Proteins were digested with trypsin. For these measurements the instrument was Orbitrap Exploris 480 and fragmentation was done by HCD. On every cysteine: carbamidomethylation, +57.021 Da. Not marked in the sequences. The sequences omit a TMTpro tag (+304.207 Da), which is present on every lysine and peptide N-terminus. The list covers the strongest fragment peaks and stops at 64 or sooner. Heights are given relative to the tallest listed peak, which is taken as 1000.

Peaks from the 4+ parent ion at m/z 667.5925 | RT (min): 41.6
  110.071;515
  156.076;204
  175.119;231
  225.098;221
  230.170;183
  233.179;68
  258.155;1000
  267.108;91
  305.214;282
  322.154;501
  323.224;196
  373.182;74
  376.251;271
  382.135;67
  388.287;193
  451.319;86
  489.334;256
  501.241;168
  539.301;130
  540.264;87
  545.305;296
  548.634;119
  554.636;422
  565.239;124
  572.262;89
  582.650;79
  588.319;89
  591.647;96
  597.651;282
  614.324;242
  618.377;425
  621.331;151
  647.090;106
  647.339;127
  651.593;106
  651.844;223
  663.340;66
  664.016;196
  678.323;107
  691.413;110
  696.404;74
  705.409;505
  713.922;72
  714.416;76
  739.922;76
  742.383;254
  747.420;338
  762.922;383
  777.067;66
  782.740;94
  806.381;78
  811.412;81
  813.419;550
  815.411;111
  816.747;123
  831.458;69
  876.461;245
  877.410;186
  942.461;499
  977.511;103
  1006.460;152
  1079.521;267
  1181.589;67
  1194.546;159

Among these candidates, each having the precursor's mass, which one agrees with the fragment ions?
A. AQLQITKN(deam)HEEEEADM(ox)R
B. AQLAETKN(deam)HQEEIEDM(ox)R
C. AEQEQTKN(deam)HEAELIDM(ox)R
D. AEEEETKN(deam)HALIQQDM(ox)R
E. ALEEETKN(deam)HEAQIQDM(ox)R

E
Matching b and y ions: 4 for A, 4 for B, 5 for C, 7 for D and 22 for E.

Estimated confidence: high
Ions assigned: y1+ at 175.119 | y2+ at 322.154 | y4+ at 565.239 | y5+ at 678.323 | y6+ at 806.381 | y7+ at 877.410 | y8+ at 1006.460 | y9++ at 572.262 | b1+ at 376.251 | b2+ at 489.334 | b3+ at 618.377 | b4+ at 747.420 | b5+ at 876.461 | b6+ at 977.511 | b7++ at 705.409 | b8++ at 762.922 | b9++ at 831.458 | b9+++ at 554.636 | b10+++ at 597.651 | b11+++ at 621.331 | b12+++ at 664.016 | b15+++ at 782.740 | y2-CH4SO+ at 258.155 | y3-CH4SO+ at 373.182 | y4-CH4SO+ at 501.241 | y5-CH4SO+ at 614.324 | y6-CH4SO+ at 742.383 | y7-CH4SO+ at 813.419 | y8-CH4SO+ at 942.461 | y9-CH4SO+ at 1079.521 | y9-CH4SO++ at 540.264 | y10-CH4SO+ at 1194.546 | b7-H2O++ at 696.404 | precursor-CH4SO++++ at 651.593 | precursor-NH3++++ at 663.340 | internal HE at 267.108 | internal N(deam)HE at 382.135 | imm. H at 110.071 | whole tag at 305.214 | precursor-CH4SO++++ 13C at 651.844